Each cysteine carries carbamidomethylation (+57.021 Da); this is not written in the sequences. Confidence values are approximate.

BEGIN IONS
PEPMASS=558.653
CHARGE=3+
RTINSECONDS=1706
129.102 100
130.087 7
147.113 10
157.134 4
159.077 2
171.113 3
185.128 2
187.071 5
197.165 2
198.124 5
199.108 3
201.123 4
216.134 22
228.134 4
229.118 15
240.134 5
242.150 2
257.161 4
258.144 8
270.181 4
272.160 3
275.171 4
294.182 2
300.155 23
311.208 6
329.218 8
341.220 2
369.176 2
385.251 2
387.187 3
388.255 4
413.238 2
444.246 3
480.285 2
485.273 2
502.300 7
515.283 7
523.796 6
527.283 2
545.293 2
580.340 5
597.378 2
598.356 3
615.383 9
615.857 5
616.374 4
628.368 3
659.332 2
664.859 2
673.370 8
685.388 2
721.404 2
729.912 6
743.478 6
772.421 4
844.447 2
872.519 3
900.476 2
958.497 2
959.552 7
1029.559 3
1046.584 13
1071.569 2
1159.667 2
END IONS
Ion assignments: 129.10 y1-H2O; 130.09 y1-NH3; 147.11 y1; 157.13 internal AL-CO; 159.08 internal DA-CO; 185.13 internal AL; 187.07 internal DA; 198.12 b2-H2O; 199.11 b2-NH3; 201.12 internal LS; 216.13 b2; 228.13 internal LN; 229.12 internal ID; 242.15 internal LQ; 257.16 y2-H2O; 258.14 b5^2; 272.16 internal ALS; 275.17 y2; 300.16 internal IDA; 311.21 b3-H2O; 329.22 b3; 341.22 internal LNL; 387.19 internal DALS; 388.26 y3; 413.24 internal IDAL; 444.25 b4; 485.27 y4-NH3; 502.30 y4; 515.28 b5; 523.80 y9^2; 580.34 y10^2; 598.36 y5-NH3; 615.38 y5; 615.86 y11^2; 628.37 b6; 664.86 y12-NH3^2; 673.37 y12^2; 721.40 y13-NH3^2; 729.91 y13^2; 743.48 y6; 872.52 y7; 959.55 y8; 1029.56 y9-NH3; 1046.58 y9; 1159.67 y10
What it could be:
1) SKIDALSSEKLNLQK	99%
Modified residues: none
Molecular formula: C72H128N20O25
Theoretical neutral mass: 1672.9359 Da
Share of listed intensity explained: 88%
Bond coverage: 13 of 14
Residues whose order the peaks leave open: S1-K2

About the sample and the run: Experimental condition: run type: standard. Method used for fragmentation: HCD. No biological sample was used; the peptides were synthesised.